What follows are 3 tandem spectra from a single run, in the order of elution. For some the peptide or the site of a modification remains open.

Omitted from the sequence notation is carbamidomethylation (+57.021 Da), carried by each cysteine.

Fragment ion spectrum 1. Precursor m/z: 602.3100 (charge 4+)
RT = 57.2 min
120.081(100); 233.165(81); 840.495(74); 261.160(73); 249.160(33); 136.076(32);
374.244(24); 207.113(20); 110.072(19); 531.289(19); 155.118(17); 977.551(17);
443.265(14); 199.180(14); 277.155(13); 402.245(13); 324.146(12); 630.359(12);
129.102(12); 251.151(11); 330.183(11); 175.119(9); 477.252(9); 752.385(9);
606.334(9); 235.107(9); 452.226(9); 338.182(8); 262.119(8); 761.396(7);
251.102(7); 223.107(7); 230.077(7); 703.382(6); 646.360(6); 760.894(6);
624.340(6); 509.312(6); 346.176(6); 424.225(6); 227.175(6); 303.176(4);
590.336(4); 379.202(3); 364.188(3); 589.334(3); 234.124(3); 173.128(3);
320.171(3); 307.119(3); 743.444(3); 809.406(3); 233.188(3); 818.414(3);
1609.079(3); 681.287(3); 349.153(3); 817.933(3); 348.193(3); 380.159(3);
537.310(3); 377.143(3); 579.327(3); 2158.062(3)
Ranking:
1) LFLYSFN(+0.98)DNNSIHPLVEVQR (0.65)
2) LFLYSFNDNNSIHPLVEVQR picked at isotope +1 (0.35)
A deamidated peptide is hard to tell from a heavier isotope of the unmodified one.
Fragment matches for the first candidate: {"175.119": "y(1)", "303.176": "y(2)", "402.245": "y(3)", "531.289": "y(4)", "630.359": "y(5)", "743.444": "y(6)", "840.495": "y(7)", "977.551": "y(8)", "589.334": "y(10)(2+)", "646.360": "y(11)(2+)", "703.382": "y(12)(2+)", "760.894": "y(13)(2+)", "818.414": "y(14)(2+)", "261.160": "b(2)", "374.244": "b(3)", "537.310": "b(4)", "624.340": "b(5)", "752.385": "y(13)-17(2+)", "809.406": "y(14)-18(2+)", "606.334": "b(5)-18", "233.165": "a(2)", "509.312": "a(4)", "207.113": "internal SF-28", "223.107": "internal YS-28", "230.077": "internal DN", "235.107": "internal SF", "249.160": "internal LY-28", "251.102": "internal YS", "251.151": "internal IH", "277.155": "internal LY", "320.171": "internal SIH-18", "338.182": "internal SIH", "346.176": "internal LYS-18", "364.188": "internal LYS", "424.225": "internal FLY", "452.226": "internal NSIH", "110.072": "immonium H", "120.081": "immonium F", "136.076": "immonium Y", "761.396": "y(13)(2+) 13C"}

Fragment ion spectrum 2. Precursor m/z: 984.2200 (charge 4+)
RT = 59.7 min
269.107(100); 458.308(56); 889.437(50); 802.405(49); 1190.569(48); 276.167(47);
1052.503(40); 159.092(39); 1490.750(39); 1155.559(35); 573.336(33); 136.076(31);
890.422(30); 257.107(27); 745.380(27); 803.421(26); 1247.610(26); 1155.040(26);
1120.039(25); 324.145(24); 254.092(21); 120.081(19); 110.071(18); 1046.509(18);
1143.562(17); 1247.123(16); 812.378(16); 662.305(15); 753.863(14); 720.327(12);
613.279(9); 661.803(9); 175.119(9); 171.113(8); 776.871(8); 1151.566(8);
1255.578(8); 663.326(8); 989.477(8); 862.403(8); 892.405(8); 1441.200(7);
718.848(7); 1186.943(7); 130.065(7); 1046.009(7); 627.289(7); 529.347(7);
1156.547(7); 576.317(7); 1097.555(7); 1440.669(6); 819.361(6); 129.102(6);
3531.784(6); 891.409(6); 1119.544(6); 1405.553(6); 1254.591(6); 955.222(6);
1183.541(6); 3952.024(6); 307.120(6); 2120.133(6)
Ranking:
1) VASWQAHQFEAWIAAFNYWHPEIVYSGGDDGLLR (0.90)
Fragment matches: {"175.119": "y(1)", "458.308": "y(4)", "573.336": "y(5)", "745.380": "y(7)", "802.405": "y(8)", "889.437": "y(9)", "1052.503": "y(10)", "1151.566": "y(11)", "1490.750": "y(14)", "1046.009": "y(18)(2+)", "1119.544": "y(19)(2+)", "1155.040": "y(20)(2+)", "1190.569": "y(21)(2+)", "1247.123": "y(22)(2+)", "171.113": "b(2)", "1255.578": "b(11)", "890.422": "b(8)-18", "891.409": "b(8)-17", "324.145": "internal WH", "110.071": "immonium H", "120.081": "immonium F", "136.076": "immonium Y", "159.092": "immonium W"}

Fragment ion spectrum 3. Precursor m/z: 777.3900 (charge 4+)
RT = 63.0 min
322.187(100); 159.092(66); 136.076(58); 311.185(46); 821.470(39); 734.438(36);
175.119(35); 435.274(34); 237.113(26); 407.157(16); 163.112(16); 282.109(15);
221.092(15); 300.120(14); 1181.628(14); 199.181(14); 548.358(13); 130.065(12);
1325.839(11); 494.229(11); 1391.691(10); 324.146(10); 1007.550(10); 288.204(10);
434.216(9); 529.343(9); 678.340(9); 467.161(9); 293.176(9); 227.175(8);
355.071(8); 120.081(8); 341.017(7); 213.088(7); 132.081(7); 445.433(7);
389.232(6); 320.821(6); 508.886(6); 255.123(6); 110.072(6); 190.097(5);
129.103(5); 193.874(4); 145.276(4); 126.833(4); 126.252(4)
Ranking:
1) QEATVLTSHTLPDSLVYGADWSWLLFR picked at isotope +1 (0.85)
2) Q(+0.98)EATVLTSHTLPDSLVYGADWSWLLFR (0.05)
A deamidated peptide is hard to tell from a heavier isotope of the unmodified one.
Fragment matches for the first candidate: {"175.119": "y(1)", "322.187": "y(2)", "435.274": "y(3)", "548.358": "y(4)", "734.438": "y(5)", "821.470": "y(6)", "1007.550": "y(7)", "1181.628": "b(11)", "199.181": "internal LL-28", "213.088": "internal PD", "221.092": "internal YG", "227.175": "internal LL", "282.109": "internal PDS-18", "300.120": "internal PDS", "407.157": "internal YGAD", "110.072": "immonium H", "120.081": "immonium F", "136.076": "immonium Y", "159.092": "immonium W"}

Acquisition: Sample species: Homo sapiens. The protease here was trypsin. Fragmentation: HCD.